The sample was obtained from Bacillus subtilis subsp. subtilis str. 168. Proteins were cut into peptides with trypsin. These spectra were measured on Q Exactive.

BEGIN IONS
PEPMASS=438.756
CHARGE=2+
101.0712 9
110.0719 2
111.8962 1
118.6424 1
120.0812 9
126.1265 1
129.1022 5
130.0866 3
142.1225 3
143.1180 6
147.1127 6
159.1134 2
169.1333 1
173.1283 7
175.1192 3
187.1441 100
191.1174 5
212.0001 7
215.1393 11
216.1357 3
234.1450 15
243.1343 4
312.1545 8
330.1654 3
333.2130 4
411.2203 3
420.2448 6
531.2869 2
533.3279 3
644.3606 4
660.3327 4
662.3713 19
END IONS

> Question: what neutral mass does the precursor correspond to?
The calculation (m/z − 1.00728) × 2 returns 875.497 Da.

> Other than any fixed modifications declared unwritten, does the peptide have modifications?
No reportable modification.

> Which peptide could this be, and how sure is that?
  TIELSVSK | 99%

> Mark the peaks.
147.1127 → y1 +K
234.1450 → y2 +S
333.2130 → y3 +V
420.2448 → y4 +S
533.3279 → y5 +L
662.3713 → y6 +E
215.1393 → b2 +TI
129.1022 → y1-H2O
130.0866 → y1-NH3
216.1357 → y2-H2O
644.3606 → y6-H2O
187.1441 → a2
243.1343 → int IE
312.1545 → int ELS-H2O
330.1654 → int ELS

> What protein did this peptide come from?
ABC transporter permease YtrF (ytrF, O35005), residues 185 to 192.